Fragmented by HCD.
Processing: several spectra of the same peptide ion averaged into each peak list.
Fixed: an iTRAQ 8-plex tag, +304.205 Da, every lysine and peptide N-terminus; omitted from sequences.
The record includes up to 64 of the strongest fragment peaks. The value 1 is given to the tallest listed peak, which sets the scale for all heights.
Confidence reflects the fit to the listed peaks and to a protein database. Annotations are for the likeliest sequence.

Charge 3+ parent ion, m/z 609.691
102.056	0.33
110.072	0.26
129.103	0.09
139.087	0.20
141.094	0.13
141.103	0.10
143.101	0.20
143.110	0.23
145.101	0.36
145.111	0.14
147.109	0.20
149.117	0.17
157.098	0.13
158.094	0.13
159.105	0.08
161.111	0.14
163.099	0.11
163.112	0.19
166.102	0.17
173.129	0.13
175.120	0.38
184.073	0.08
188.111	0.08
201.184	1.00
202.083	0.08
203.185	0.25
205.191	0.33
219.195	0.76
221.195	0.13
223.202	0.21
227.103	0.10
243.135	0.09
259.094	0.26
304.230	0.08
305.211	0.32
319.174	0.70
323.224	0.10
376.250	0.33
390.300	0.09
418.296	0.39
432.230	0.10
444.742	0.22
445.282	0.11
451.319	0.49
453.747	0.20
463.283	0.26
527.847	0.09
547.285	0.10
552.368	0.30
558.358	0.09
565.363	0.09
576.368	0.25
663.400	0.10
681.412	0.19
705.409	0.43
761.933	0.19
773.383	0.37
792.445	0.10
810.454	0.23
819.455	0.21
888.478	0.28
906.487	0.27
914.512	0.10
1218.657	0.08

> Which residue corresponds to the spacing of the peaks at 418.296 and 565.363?
A difference of 147.067 is observed; it matches phenylalanine (F), residue mass 147.068.

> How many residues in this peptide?
11 residues long.

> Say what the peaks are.
Imm-E 102.056 | y1-NH3 158.094 | y1 175.120 | whole tag 305.211 | y3 319.174 | a1 390.300 | b1 418.296 | b4²⁺ 527.847 | y5 547.285 | b2 565.363 | b5²⁺ 576.368 | y7 773.383

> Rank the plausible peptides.
LFGKPEIDGSR
Chance of being right: 0.99

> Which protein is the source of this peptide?
Formate-dependent phosphoribosylglycinamide formyltransferase (purT, P33221), residues 352 to 362.

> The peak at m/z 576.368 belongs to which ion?
Ion: b5²⁺. m/z: 576.368. Corresponds to the first 5 residues (LFGKP), charge 2+.

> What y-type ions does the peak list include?
y1, y3, y5 and y7.